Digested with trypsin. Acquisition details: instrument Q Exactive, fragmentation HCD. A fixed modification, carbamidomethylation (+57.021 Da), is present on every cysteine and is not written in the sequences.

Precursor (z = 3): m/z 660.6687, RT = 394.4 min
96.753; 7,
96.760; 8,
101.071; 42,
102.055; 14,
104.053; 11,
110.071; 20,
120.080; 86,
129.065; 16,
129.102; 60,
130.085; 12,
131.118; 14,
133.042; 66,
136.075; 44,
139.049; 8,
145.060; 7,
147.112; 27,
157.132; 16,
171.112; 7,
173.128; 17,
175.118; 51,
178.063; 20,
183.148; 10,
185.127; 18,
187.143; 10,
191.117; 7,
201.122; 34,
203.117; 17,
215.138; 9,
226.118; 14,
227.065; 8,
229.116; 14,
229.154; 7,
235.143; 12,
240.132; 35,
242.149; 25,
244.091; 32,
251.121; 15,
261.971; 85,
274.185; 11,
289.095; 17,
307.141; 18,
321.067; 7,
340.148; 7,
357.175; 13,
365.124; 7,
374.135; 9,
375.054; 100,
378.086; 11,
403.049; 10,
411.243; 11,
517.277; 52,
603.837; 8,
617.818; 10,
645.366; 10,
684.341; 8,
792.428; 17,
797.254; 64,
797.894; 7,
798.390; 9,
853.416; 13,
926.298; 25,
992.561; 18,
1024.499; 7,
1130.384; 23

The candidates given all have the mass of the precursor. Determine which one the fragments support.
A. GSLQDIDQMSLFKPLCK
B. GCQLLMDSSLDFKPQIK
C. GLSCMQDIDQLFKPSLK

(A)
Looking at matched b and y ions, we get 8 for A, 1 for B and 2 for C.

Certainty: 99%
Matched peaks:
101.071,Q immonium
104.053,M immonium
120.080,F immonium
129.102,y_1-H2O+
130.085,y_1-NH3+
133.042,C(cam) immonium
145.060,b_2+
147.112,y_1+
240.132,b_3-H2O+
307.141,y_2+
357.175,int LQD
517.277,y_4+
617.818,y_10-NH3++
645.366,y_5+
792.428,y_6+
797.894,y_13++
798.390,y_13++ M+1
853.416,y_14-NH3++
992.561,y_8+